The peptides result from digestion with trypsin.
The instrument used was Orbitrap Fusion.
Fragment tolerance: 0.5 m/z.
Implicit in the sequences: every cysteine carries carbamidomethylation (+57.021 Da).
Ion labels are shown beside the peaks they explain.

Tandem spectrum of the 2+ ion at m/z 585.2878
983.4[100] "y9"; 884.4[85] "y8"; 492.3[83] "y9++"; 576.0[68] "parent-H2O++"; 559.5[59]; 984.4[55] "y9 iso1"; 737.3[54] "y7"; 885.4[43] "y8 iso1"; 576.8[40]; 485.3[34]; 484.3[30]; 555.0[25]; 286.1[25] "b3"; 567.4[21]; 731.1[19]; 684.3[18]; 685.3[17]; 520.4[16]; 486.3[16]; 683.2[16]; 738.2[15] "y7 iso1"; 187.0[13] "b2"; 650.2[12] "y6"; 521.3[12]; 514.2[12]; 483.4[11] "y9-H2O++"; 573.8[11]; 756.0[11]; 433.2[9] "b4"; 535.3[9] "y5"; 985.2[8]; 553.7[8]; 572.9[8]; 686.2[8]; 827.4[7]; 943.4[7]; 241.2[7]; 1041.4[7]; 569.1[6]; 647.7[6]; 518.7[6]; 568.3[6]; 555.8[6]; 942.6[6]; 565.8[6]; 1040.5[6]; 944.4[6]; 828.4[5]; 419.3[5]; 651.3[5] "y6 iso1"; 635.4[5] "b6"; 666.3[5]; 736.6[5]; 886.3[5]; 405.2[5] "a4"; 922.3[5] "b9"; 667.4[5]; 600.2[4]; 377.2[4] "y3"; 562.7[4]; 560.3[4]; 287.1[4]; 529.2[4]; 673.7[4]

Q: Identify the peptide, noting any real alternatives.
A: SVVFSDGTETK (secure, 99%)

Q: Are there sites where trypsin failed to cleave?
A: There are none.

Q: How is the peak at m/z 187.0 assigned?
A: The ion observed at m/z 187.0 is b2. It represents the first 2 residues (SV), charge 1+.

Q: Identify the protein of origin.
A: Flavin-containing monooxygenase (KP509_34G041100, A0A8T2QKK6), residues 480 to 490.

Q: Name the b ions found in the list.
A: b2, b3, b4, b6 and b9.